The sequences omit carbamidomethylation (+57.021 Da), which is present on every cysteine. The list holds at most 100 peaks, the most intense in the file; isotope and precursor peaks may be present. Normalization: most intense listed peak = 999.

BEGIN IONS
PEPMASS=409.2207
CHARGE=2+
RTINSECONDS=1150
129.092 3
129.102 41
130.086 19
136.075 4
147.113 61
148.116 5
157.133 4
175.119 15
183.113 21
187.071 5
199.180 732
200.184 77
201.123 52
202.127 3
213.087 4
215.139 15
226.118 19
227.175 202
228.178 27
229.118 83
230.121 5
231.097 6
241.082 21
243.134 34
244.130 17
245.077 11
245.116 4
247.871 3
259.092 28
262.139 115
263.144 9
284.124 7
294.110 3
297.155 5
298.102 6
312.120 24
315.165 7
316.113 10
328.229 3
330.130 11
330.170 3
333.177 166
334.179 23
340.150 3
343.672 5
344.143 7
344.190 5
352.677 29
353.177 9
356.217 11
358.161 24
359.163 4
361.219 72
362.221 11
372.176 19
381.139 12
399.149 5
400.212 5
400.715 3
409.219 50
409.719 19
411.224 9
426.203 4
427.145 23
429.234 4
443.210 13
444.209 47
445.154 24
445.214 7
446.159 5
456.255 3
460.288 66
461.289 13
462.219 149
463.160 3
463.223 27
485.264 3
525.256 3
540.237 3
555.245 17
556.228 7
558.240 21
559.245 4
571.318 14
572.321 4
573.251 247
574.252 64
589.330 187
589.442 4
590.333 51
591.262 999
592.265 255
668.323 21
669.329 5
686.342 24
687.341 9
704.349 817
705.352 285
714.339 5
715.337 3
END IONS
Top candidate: LLEEADK - 0.90
Formula: C35H60N8O14 | Mass error: +4.8 ppm | Share of listed intensity explained: 85% | Backbone bonds with an ion: 6 of 6 | Order taken from the database: none
Interpreted peaks:
mz,ion
129.102,y1-H2O
130.086,y1-NH3
147.113,y1
148.116,y1 isotope
187.071,AD internal
199.180,a2
200.184,a2 isotope
215.139,LE-CO internal
227.175,b2
228.178,b2 isotope
231.097,EE-CO internal
241.082,EE-H2O internal
243.134,LE internal
244.130,y2-H2O
245.116,y2-NH3
259.092,EE internal
262.139,y2
263.144,y2 isotope
298.102,EAD-H2O internal
312.120,EEA-H2O internal
315.165,y3-H2O
316.113,EAD internal
330.130,EEA internal
333.177,y3
334.179,y3 isotope
343.672,y6-H2O++
352.677,y6++
353.177,y6++ isotope
356.217,b3
372.176,LEE internal
400.212,p-H2O++
400.715,p-H2O++ isotope
409.219,p++
409.719,p++ isotope
443.210,LEEA internal
444.209,y4-H2O
445.154,EEAD internal
445.214,y4-H2O isotope
446.159,EEAD internal isotope
462.219,y4
463.223,y4 isotope
485.264,b4
573.251,y5-H2O
574.252,y5-H2O isotope
591.262,y5
592.265,y5 isotope
686.342,y6-H2O
687.341,y6-H2O isotope
704.349,y6
705.352,y6 isotope

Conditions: Sample conditions: run type: standard. Fragmentation by HCD. Material: synthetic peptides.